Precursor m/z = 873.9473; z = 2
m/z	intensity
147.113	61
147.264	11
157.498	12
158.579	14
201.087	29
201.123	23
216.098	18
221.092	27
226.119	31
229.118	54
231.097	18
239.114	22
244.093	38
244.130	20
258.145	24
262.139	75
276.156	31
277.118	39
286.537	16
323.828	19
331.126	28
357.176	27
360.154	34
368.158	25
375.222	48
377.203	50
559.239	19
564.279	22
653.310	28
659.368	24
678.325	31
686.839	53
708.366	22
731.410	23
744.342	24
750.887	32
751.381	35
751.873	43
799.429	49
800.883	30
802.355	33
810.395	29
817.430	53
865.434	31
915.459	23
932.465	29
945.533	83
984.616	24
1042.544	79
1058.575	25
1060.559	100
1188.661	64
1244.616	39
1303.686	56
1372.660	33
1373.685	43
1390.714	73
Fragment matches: {"147.113": "y1", "262.139": "y2", "375.222": "y3", "731.410": "y6", "945.533": "y8", "1060.559": "y9", "1188.661": "y10", "1303.686": "y11", "1390.714": "y12", "229.118": "b2", "357.176": "b3", "559.239": "b5", "802.355": "b7", "1372.660": "b12", "686.839": "b12++", "800.883": "b14++", "244.130": "y2-H2O", "1042.544": "y9-H2O", "1373.685": "y12-NH3", "750.887": "y13-H2O++", "751.381": "y13-NH3++", "678.325": "b12-NH3++", "201.123": "a2", "865.434": "p-NH3++", "201.087": "int AE", "216.098": "int QS", "244.093": "int DQ", "331.126": "int DQS"}
Best candidate: LDQSDKDTLRAEIDK
Confidence in the match: near certain, 99%
PTMs: none
Formula: C72H123N21O29
Monoisotopic mass: 1745.8796 Da
Backbone bonds with an ion: 10 of 14
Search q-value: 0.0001
Protein's organism: Madurella mycetomatis
Observed mass: 1745.880 Da

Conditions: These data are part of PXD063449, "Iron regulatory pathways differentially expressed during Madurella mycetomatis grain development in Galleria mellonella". The sample was obtained from Madurella mycetomatis. Digestion of the proteins employed trypsin. Acquisition: HCD on Q Exactive.